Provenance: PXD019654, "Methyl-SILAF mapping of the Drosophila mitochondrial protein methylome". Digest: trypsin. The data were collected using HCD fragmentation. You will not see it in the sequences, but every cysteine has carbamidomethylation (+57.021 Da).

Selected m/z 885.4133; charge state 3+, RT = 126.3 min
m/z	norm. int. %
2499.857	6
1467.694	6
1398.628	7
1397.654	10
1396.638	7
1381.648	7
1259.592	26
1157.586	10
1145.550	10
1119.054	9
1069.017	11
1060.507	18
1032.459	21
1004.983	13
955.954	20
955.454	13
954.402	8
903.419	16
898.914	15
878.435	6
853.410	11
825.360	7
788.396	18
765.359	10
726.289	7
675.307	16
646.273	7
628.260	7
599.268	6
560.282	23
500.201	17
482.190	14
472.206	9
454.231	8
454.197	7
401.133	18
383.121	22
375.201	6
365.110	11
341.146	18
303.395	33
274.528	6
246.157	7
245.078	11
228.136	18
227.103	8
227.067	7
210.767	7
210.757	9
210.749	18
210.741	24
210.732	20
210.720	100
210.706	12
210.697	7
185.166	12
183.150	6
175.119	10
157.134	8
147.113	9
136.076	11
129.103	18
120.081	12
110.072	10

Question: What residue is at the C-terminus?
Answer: Arginine (R).

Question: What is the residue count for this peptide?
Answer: Residue count: 24.

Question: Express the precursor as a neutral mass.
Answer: Neutral mass = 3 × (m/z − 1.00728) = 2653.218 Da.

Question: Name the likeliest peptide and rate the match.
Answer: EDSSVQVLAEEAHNIEDIDANEAR (confidence 0.99)

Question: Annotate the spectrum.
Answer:
imm H 110.072
y1 175.119
b2-H2O 227.067
b2 245.078
y2 246.157
y3 375.201
b4-H2O 401.133
int NIED 472.206
b5-H2O 500.201
y5 560.282
b6-H2O 628.260
b6 646.273
y6 675.307
y7 788.396
y16(2+) 898.914
y8 903.419
y17(2+) 955.454
y17(2+) iso1 955.954
y18(2+) 1004.983
y9 1032.459
y19-NH3(2+) 1060.507
y19(2+) 1069.017
y10 1145.550
y11 1259.592
y12 1396.638
y13 1467.694